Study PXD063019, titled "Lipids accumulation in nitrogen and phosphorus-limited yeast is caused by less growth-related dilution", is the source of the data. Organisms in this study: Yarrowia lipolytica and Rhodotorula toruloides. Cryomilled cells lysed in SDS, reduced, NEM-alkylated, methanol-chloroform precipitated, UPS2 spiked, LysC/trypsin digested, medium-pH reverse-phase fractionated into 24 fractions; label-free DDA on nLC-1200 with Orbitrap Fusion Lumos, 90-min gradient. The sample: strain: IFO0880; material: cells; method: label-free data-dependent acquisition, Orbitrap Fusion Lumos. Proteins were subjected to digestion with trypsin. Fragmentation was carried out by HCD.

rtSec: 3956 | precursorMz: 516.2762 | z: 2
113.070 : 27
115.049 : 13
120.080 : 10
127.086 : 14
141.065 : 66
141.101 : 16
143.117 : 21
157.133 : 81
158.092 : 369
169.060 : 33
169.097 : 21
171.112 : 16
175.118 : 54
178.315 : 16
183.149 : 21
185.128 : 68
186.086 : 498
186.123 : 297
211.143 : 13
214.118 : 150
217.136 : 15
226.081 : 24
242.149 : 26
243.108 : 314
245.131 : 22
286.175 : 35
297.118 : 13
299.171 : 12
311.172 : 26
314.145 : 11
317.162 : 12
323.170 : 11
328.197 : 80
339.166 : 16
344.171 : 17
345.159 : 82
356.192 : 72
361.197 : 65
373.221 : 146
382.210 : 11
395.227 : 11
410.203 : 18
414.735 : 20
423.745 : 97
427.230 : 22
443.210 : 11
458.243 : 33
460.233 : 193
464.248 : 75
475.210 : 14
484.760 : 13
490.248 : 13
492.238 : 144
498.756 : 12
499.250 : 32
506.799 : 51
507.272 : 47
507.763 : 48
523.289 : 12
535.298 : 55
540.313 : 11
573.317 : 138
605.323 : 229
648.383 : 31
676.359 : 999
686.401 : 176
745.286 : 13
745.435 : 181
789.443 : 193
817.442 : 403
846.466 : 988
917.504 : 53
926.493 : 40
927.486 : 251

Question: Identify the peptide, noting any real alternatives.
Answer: NAGIALMWR
Posterior probability: 0.99
Competing matches: none

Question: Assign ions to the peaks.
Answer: [(676.359, "y5+"), (846.466, "y7+"), (186.086, "b2+"), (158.092, "a2+"), (243.108, "b3+"), (605.323, "y4+"), (789.443, "y6+"), (492.238, "y3+"), (157.133, "int(IA-CO)"), (328.197, "a4+"), (356.192, "b4+"), (185.128, "int(IA)"), (361.197, "y2+"), (175.118, "y1+"), (917.504, "y8+"), (507.763, "prec-NH3++"), (507.272, "prec-H2O++"), (169.060, "b2-NH3+"), (242.149, "int(AGI)"), (226.081, "b3-NH3+"), (245.131, "int(LM)"), (427.230, "b5+"), (143.117, "int(GI-CO)"), (410.203, "b5-NH3+"), (344.171, "y2-NH3+"), (339.166, "b4-NH3+"), (171.112, "int(GI)"), (217.136, "int(LM-CO)"), (475.210, "y3-NH3+"), (523.289, "b6-NH3+"), (540.313, "b6+"), (395.227, "y6++")]

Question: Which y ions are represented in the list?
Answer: y1, y2, y3, y4, y5, y6, y7 and y8.

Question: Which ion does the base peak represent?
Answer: m/z 676.359 corresponds to y5+, i.e. the last 5 residues (ALMWR), charge 1+.

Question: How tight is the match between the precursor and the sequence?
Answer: Theory gives m/z 516.2764; the error is then -0.4 ppm.